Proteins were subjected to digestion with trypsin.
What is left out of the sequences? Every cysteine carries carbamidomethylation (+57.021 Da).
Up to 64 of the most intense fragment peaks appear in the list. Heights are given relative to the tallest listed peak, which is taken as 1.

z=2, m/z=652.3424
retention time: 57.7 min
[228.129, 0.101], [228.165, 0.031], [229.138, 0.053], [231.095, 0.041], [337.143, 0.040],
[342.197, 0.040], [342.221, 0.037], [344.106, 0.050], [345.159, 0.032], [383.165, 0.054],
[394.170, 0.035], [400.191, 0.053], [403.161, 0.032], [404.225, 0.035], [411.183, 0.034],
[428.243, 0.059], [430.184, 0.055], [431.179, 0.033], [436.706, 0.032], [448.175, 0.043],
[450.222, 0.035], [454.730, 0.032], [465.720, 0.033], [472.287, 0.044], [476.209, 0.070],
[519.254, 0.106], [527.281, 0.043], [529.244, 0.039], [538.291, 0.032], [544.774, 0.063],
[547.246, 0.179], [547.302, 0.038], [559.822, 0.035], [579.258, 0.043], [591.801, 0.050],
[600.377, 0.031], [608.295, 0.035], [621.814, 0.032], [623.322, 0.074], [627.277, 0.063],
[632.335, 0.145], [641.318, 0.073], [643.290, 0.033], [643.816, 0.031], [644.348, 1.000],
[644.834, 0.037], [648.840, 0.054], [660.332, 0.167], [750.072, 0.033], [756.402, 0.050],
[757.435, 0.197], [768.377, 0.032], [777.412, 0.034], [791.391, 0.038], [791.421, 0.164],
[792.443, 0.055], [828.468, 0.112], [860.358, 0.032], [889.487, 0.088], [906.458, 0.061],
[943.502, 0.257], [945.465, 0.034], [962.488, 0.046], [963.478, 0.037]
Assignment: FGGVDAIPLCVR
Confidence: fairly confident, 90%
Mods: only the fixed ones
Formula: C58H94N16O16S
Share of listed intensity explained: 49%
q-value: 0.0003
Observed mass: 1302.670 Da
Peak assignments:
[228.129, 0.101] ?, [228.165, 0.031] ?, [229.138, 0.053] ?, [231.095, 0.041] ?, [337.143, 0.040] ?,
[342.197, 0.040] ?, [342.221, 0.037] ?, [344.106, 0.050] ?, [345.159, 0.032] ?, [383.165, 0.054] ?,
[394.170, 0.035] ?, [400.191, 0.053] ?, [403.161, 0.032] ?, [404.225, 0.035] ?, [411.183, 0.034] ?,
[428.243, 0.059] ?, [430.184, 0.055] ?, [431.179, 0.033] ?, [436.706, 0.032] ?, [448.175, 0.043] ?,
[450.222, 0.035] ?, [454.730, 0.032] ?, [465.720, 0.033] ?, [472.287, 0.044] ?, [476.209, 0.070] b5,
[519.254, 0.106] a6, [527.281, 0.043] ?, [529.244, 0.039] b6-H2O, [538.291, 0.032] ?, [544.774, 0.063] ?,
[547.246, 0.179] b6, [547.302, 0.038] y4, [559.822, 0.035] ?, [579.258, 0.043] ?, [591.801, 0.050] ?,
[600.377, 0.031] ?, [608.295, 0.035] ?, [621.814, 0.032] ?, [623.322, 0.074] ?, [627.277, 0.063] ?,
[632.335, 0.145] a7, [641.318, 0.073] ?, [643.290, 0.033] ?, [643.816, 0.031] prec-NH3^2, [644.348, 1.000] y5,
[644.834, 0.037] ?, [648.840, 0.054] ?, [660.332, 0.167] b7, [750.072, 0.033] ?, [756.402, 0.050] ?,
[757.435, 0.197] y6, [768.377, 0.032] ?, [777.412, 0.034] ?, [791.391, 0.038] ?, [791.421, 0.164] ?,
[792.443, 0.055] ?, [828.468, 0.112] y7, [860.358, 0.032] ?, [889.487, 0.088] ?, [906.458, 0.061] ?,
[943.502, 0.257] y8, [945.465, 0.034] ?, [962.488, 0.046] ?, [963.478, 0.037] ?